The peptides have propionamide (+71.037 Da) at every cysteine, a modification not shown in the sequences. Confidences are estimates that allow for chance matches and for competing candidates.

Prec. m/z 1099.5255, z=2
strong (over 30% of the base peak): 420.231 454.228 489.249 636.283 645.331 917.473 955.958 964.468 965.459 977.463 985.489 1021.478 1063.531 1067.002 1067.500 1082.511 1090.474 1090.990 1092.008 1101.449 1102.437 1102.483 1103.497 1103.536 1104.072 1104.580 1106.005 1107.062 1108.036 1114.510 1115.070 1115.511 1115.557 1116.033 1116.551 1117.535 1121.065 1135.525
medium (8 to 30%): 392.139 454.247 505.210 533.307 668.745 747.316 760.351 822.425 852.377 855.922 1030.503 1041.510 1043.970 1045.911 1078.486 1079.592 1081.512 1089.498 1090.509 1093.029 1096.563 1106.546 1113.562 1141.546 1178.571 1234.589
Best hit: LCGSGFQSIVNGCQEICVK
Confidence: 0.90
Modifications: only the fixed ones | Monoisotopic mass: 2197.0330 Da | Error: +1.6 ppm | Intensity explained: 25% | Source protein: 3-ketoacyl-CoA thiolase, mitochondrial (ACAA2, P42765) | Neutral mass: 2197.036 Da | Order not fixed by the main ion series: L1-C2, G3-F6, Q7-I9, C13-E15, C17-K19
Interpreted peaks:
y(3) 420.231
y(4) 533.307
b(6) 636.283
y(5)-NH3 645.331
b(7)-NH3 747.316
y(17)++ 955.958
b(9) 964.468
y(8) 1021.478
b(10) 1063.531
precursor-H2O++ 1090.509
precursor-NH3++ 1090.990
y(9)-H2O 1117.535
y(9) 1135.525
b(12) 1234.589

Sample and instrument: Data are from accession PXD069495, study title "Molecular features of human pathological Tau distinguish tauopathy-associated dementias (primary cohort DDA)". Sample from Homo sapiens. Digestion of the proteins employed trypsin. The measurements were made on timsTOF Pro.